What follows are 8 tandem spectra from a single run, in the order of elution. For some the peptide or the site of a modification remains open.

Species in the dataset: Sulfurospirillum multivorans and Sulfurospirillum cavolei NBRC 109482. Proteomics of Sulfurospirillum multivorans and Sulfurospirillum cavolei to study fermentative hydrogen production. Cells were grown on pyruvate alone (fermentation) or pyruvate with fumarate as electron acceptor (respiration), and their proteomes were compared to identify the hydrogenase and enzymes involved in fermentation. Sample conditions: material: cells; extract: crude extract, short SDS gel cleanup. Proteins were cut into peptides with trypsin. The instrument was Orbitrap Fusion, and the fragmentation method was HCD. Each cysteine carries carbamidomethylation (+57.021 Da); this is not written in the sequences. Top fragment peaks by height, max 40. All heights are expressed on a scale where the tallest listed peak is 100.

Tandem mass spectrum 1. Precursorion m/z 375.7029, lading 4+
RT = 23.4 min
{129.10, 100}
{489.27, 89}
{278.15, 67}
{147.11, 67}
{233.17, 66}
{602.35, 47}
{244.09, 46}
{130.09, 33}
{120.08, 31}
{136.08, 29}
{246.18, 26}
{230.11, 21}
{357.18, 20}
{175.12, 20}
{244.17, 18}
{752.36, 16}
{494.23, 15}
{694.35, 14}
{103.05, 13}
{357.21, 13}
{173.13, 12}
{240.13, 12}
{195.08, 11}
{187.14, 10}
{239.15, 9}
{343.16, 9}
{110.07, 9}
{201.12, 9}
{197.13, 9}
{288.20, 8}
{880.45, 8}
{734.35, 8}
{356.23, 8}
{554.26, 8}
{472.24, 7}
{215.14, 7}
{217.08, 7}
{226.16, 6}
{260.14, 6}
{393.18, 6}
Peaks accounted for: 110.07: imm(H) | 129.10: y1-H2O | 130.09: y1-NH3 | 147.11: y1 | 187.14: a2 | 197.13: b2-H2O | 215.14: b2 | 260.14: y2-H2O | 278.15: y2 | 393.18: y3 | 494.23: y4 | 694.35: y6
Candidate: ITQKPTHSITDMK (99%)
Chemical formula: C64H110N18O21S | Mass error: +0.8 ppm | Order not fixed by the main ion series: I1-T2, Q3-H7, S8-I9

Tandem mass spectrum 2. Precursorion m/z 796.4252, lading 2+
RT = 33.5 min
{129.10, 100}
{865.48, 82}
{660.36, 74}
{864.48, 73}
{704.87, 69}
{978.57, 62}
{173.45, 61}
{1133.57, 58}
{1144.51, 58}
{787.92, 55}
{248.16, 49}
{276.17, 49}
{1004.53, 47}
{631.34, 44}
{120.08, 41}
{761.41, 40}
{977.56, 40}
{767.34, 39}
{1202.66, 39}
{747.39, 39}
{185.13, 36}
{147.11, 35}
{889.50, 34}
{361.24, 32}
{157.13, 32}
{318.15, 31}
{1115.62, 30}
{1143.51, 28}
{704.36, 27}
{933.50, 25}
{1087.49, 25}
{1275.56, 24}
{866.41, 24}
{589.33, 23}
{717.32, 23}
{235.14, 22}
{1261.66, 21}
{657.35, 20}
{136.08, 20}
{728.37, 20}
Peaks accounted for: 136.08: imm(Y) | 235.14: a2 | 276.17: y2 | 728.37: b6 | 787.92: prec-NH3(2+) | 864.48: y8 | 977.56: y9
Candidate: VYQSHITSSVITTR (60%)

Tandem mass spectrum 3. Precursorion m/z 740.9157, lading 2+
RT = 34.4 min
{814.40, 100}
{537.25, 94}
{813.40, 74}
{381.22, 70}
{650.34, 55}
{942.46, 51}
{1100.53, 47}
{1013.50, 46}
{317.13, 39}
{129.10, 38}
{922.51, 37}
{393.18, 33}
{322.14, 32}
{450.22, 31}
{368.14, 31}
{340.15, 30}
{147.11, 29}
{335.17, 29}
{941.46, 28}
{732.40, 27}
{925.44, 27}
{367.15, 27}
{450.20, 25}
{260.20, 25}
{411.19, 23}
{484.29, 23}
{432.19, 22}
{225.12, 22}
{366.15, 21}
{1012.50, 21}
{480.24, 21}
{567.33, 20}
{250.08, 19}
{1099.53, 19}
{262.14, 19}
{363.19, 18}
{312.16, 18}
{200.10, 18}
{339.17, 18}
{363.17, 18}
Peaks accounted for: 129.10: y1-H2O | 147.11: y1 | 484.29: b4 | 567.33: b10(2+) | 732.40: prec-NH3(2+)
Candidate: RIVDLTGHLQSNK (90%)
Chemical formula: C63H109N21O20 | Mass error: +0.7 ppm | Order not fixed by the main ion series: R1-D4, L5-Q10, S11-N12

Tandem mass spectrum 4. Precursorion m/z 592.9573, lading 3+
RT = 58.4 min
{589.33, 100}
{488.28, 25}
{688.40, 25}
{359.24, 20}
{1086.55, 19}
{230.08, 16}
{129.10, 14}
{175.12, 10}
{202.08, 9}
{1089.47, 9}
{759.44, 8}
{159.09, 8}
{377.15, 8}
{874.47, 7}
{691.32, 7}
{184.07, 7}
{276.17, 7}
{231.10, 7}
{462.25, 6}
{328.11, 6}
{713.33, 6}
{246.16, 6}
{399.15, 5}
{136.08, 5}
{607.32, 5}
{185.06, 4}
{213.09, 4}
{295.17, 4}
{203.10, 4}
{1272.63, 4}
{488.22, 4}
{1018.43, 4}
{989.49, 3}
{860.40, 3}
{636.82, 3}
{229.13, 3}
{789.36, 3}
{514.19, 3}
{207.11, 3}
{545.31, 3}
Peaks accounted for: 159.09: imm(W) | 175.12: y1 | 202.08: a2 | 203.10: TE-CO internal | 213.09: PD internal | 229.13: y2-NH3 | 230.08: b2 | 231.10: TE internal | 246.16: y2 | 276.17: FK internal | 295.17: y5(2+) | 328.11: PDD internal | 359.24: y3 | 377.15: b3 | 399.15: PDDA internal | 462.25: FKW internal | 488.22: b4-NH3 | 488.28: y4 | 514.19: WPDD internal | 589.33: y5 | 636.82: y11(2+) | 688.40: y6 | 691.32: b5 | 759.44: y7 | 874.47: y8 | 989.49: y9 | 1018.43: b8 | 1086.55: y10 | 1089.47: b9 | 1272.63: y11
Candidate: NDFKWPDDAVTEIAR (99%)
Chemical formula: C79H117N21O26 | Mass error: +1.2 ppm | Order not fixed by the main ion series: N1-D2

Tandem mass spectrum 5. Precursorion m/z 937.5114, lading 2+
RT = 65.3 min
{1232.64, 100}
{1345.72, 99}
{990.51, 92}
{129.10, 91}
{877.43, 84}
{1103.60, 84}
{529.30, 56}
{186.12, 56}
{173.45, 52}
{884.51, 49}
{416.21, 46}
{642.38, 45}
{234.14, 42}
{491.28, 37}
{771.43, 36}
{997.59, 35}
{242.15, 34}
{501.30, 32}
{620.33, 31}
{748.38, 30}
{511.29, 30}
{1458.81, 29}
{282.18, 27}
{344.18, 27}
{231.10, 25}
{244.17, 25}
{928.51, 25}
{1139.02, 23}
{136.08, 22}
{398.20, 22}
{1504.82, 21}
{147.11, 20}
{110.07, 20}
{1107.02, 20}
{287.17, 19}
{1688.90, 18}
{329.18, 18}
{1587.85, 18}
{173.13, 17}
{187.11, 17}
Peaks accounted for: 129.10: y1-H2O | 147.11: y1 | 186.12: b2 | 231.10: TE internal | 234.14: y2 | 287.17: b3 | 344.18: TEI internal | 398.20: b4-H2O | 416.21: b4 | 491.28: y5 | 501.30: a5 | 511.29: b5-H2O | 529.30: b5 | 620.33: y6 | 642.38: b6 | 748.38: y7 | 771.43: b7 | 877.43: y8 | 884.51: b8 | 928.51: prec-H2O(2+) | 990.51: y9 | 997.59: b9 | 1103.60: y10 | 1232.64: y11 | 1345.72: y12 | 1458.81: y13 | 1587.85: y14 | 1688.90: y15
Candidate: GKTEILELIEQEGSISK (99%)
Chemical formula: C81H140N20O30 | Mass error: +2.0 ppm | Order not fixed by the main ion series: G1-K2, G13-I15

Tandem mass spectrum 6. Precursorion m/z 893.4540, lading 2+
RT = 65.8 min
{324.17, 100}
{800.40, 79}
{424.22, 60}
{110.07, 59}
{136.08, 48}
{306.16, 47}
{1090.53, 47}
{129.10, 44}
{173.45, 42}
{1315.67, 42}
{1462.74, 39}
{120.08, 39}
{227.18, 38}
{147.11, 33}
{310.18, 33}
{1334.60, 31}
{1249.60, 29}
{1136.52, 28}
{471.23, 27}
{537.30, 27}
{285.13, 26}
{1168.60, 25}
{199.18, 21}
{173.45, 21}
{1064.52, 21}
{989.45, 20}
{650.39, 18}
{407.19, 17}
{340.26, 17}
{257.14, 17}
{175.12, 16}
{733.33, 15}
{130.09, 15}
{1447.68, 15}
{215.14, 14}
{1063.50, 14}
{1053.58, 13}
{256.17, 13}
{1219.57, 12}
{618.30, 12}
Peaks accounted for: 110.07: imm(H) | 120.08: imm(F) | 129.10: y1-H2O | 130.09: y1-NH3 | 136.08: imm(Y) | 147.11: y1 | 199.18: LI-CO internal | 227.18: LI internal | 257.14: HF-CO internal | 285.13: HF internal | 306.16: b3-H2O | 310.18: y2 | 324.17: b3 | 407.19: y3-NH3 | 424.22: y3 | 471.23: b4 | 537.30: y4 | 618.30: b5 | 650.39: y5 | 733.33: b6 | 800.40: y12(2+) | 989.45: b8 | 1053.58: y8 | 1136.52: b9 | 1168.60: y9 | 1249.60: b10 | 1315.67: y10 | 1462.74: y11
Candidate: SVHFFDQQFLINYK (99%)
Chemical formula: C86H120N20O22 | Mass error: +2.7 ppm | Order not fixed by the main ion series: S1-V2

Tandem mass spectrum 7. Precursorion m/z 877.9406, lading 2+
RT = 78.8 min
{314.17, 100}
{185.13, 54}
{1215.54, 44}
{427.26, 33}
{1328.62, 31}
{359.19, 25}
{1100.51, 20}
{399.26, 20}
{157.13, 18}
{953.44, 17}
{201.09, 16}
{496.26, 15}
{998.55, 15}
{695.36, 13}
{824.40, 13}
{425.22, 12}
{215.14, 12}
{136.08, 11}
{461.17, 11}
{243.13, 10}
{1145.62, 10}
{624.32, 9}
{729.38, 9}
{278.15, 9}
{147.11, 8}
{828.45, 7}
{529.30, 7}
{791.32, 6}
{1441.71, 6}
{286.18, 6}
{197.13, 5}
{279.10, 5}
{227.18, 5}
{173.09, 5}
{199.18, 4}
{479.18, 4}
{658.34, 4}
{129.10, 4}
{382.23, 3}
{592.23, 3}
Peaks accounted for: 129.10: y1-H2O | 147.11: y1 | 157.13: a2 | 173.09: AE-CO internal | 185.13: b2 | 199.18: II-CO internal | 201.09: AE internal | 215.14: EI-CO internal | 227.18: II internal | 243.13: EI internal | 278.15: y2 | 286.18: a3 | 314.17: b3 | 399.26: a4 | 425.22: y3 | 427.26: b4 | 496.26: y4 | 624.32: y5 | 695.36: y6 | 824.40: y7 | 953.44: y8 | 1100.51: y9 | 1215.54: y10 | 1328.62: y11 | 1441.71: y12
Candidate: LAEIIDFEEAQAFMK (99%)
Chemical formula: C80H123N17O25S | Mass error: +4.0 ppm | Order not fixed by the main ion series: L1-A2

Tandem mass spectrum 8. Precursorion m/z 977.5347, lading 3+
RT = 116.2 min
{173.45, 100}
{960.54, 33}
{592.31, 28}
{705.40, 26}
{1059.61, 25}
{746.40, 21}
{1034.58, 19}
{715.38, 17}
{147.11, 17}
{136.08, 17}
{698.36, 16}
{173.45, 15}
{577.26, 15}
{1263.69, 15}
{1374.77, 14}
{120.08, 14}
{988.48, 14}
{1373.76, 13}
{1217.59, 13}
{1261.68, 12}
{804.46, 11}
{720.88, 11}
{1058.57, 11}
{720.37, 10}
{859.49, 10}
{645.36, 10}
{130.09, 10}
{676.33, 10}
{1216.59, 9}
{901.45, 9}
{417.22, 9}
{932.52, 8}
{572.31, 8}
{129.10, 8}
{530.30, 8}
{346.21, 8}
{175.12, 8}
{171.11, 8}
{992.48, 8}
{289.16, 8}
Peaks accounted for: 120.08: imm(F) | 129.10: y1-H2O | 130.09: y1-NH3 | 147.11: y1 | 346.21: y3 | 530.30: y10(2+) | 572.31: PVFID internal | 645.36: y6 | 698.36: b6-NH3 | 715.38: b6 | 746.40: y7 | 859.49: y8 | 960.54: y9 | 1058.57: b9 | 1059.61: y10 | 1373.76: y13 | 1374.77: y13 13C
Candidate: QLVM(ox)NLPVFIDTAVNSLVTITGLEAQK (90%)
Chemical formula: C131H220N32O41S | Mass error: -0.4 ppm | Order not fixed by the main ion series: Q1-L6, P7-F9, I10-V14, N15-L17, G22-E24, A25-Q26